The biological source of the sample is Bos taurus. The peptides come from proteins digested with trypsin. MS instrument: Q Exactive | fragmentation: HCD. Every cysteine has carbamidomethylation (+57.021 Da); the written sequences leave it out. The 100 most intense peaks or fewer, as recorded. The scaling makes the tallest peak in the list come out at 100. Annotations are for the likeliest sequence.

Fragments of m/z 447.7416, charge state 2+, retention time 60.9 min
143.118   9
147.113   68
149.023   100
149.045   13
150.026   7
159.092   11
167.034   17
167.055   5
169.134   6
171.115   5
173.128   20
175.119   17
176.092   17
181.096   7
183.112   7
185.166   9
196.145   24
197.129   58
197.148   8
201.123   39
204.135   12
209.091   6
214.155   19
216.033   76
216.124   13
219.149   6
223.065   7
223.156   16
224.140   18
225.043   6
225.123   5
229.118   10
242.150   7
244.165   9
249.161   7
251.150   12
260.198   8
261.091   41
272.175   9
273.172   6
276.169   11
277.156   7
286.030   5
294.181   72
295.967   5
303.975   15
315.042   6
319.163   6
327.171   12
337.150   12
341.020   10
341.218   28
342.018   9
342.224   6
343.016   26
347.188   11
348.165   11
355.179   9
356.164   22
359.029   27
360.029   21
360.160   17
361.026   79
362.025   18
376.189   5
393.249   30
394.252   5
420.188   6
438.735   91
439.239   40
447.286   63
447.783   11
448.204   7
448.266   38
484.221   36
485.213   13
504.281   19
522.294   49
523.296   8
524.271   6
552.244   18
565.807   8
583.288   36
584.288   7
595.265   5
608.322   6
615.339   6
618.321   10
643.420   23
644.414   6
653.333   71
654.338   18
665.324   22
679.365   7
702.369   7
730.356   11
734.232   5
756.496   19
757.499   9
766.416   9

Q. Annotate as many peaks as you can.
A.
147.113,y1
214.155,a2
224.140,b2-H2O
225.123,b2-NH3
242.150,b2
276.169,y2-H2O
277.156,y2-NH3
294.181,y2
327.171,y5++
355.179,b3-H2O
356.164,b3-NH3
360.160,internal-MEV
376.189,internal-EVF
393.249,y3
394.252,y3 isotope
438.735,parent-H2O++
439.239,parent-H2O++ isotope
484.221,b4-H2O
504.281,y4-H2O
522.294,y4
523.296,y4 isotope
583.288,b5-H2O
584.288,b5-H2O isotope
653.333,y5
654.338,y5 isotope
730.356,b6-H2O
766.416,y6

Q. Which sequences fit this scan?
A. QLMEVFK
Reliability: 99%
Competing matches: none close

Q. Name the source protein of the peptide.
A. Antithrombin-III (SERPINC1, P41361), residues 134 to 140.

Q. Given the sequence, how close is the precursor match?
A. The m/z calculates to 447.7413, so the error is +0.6 ppm.